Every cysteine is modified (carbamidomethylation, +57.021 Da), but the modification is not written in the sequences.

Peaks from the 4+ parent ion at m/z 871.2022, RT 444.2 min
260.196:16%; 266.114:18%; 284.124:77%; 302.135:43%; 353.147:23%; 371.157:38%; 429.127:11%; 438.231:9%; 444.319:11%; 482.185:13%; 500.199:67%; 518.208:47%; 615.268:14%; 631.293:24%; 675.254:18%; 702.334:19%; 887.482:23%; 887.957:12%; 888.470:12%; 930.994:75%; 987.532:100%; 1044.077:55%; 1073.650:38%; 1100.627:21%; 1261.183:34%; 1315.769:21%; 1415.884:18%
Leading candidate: (+42.01)-ASTSELACVYSALILSDDEVEITADKITALLK, 0.90
Modified residues: acetylation on the N-terminus
Chemical formula: C152H253N35O55S
Monoisotopic mass: 3480.7797 Da
Error: -0.0 ppm
Bond coverage: 14 of 31
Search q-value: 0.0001
Assignments: 987.532: y18(2+), 284.124: b3-H2O, 930.994: y17(2+), 500.199: b5-H2O, 1044.077: y19(2+), 518.208: b5, 302.135: b3, 1073.650: y10, 371.157: b4-H2O, 1261.183: y23(2+), 631.293: b6, 887.482: y16(2+), 1315.769: y12, 1100.627: y20(2+), 702.334: b7, 260.196: y2, 444.319: y4

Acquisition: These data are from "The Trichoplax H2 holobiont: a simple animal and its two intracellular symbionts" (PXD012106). The biological source of the sample is Trichoplax sp. H2. Sample conditions: material: whole animals. The digestion used trypsin. The instrument in this experiment was Q Exactive; ions were fragmented by HCD.